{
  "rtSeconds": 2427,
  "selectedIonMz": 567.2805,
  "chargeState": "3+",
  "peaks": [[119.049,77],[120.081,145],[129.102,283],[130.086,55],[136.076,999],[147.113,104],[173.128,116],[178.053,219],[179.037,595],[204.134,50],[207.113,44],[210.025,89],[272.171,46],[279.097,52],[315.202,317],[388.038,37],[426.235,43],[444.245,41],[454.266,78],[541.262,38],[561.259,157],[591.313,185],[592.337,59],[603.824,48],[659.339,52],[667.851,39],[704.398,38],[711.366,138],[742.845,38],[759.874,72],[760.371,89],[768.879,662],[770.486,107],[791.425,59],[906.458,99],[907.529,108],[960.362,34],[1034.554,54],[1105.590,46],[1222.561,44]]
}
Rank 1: YN(+0.98)SQTAKDSIFEPAK
Conf.: 99%
Not ruled out: none found
Calculated mass: 1698.8101 Da; Mass error: +5.6 ppm; Measured neutral mass: 1698.820 Da
Identified fragments: Imm-F = 120.081 | y1-H2O = 129.102 | y1-NH3 = 130.086 | Imm-Y = 136.076 | y1 = 147.113 | b2 = 279.097 | y3 = 315.202 | y4-H2O = 426.235 | y4 = 444.245 | y5 = 591.313 | y11++ = 603.824 | y12-NH3++ = 659.339 | y12++ = 667.851 | y6 = 704.398 | y13++ = 711.366 | y14-H2O++ = 759.874 | y14-NH3++ = 760.371 | y14++ = 768.879 | y7 = 791.425 | y8 = 906.458 | y9 = 1034.554 | y10 = 1105.590

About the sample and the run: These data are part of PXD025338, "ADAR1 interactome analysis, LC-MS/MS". Taxon: Homo sapiens. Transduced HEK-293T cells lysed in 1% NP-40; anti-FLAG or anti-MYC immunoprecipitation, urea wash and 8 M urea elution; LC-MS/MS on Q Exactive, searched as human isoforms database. The sample: strain: HEK-293T; material: cells. Digestion protease: trypsin. Note that the data were acquired on Q Exactive with HCD fragmentation.